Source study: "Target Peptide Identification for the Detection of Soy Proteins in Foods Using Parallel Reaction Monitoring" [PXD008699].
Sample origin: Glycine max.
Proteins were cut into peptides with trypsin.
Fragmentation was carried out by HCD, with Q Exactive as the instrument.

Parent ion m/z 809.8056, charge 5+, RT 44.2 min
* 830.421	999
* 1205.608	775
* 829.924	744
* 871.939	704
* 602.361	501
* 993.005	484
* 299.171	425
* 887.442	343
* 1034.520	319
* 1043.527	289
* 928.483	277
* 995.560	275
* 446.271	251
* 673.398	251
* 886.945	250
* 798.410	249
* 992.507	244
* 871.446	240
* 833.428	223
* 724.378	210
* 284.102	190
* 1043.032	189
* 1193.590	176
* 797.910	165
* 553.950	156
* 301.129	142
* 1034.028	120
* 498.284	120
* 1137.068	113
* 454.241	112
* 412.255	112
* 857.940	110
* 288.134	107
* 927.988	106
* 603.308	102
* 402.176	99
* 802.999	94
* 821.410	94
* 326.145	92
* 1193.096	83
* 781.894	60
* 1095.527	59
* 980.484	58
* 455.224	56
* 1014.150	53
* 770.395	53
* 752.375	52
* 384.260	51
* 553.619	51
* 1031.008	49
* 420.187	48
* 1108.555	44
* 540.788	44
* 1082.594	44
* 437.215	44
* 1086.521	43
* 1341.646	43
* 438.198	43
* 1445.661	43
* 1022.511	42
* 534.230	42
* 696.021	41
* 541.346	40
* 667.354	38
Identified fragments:
  288.134 internal TW
  299.171 b3
  301.129 internal WN
  384.260 a4
  402.176 internal TWN
  412.255 b4
  446.271 y4
  455.224 internal KPDN
  553.950 y15+++
  602.361 y6
  603.308 y11++
  667.354 y12++
  673.398 y7
  724.378 y13++
  781.894 y14++
  797.910 b15++
  798.410 b15++ isotope
  821.410 y15-H2O++
  830.421 y15++
  833.428 y8
  871.446 b16++
  887.442 y16++
  927.988 b17++
  928.483 b17++ isotope
  980.484 y17++
  992.507 b18++
  993.005 b18++ isotope
  1031.008 y18++
  1034.028 b19-H2O++
  1034.520 b19-NH3++
  1043.032 b19++
  1043.527 b19++ isotope
  1086.521 y19-H2O++
  1095.527 y19++
  1108.555 y10
  1193.096 b21++
  1193.590 b21++ isotope
  1205.608 y11
Leading candidate: LNALKPDNRIESEGGFIETWNPN(deam)NKPFQC(cam)AGVALSR isolated at M+1 - 80% or LNALKPDN(deam)RIESEGGFIETWNPN(deam)NKPFQC(cam)AGVALSR - 5% or something unlisted - 15%
Either deamidation, or the instrument picked a heavier isotope.
Precursor neutral mass: 4043.992 Da (M+1 peak)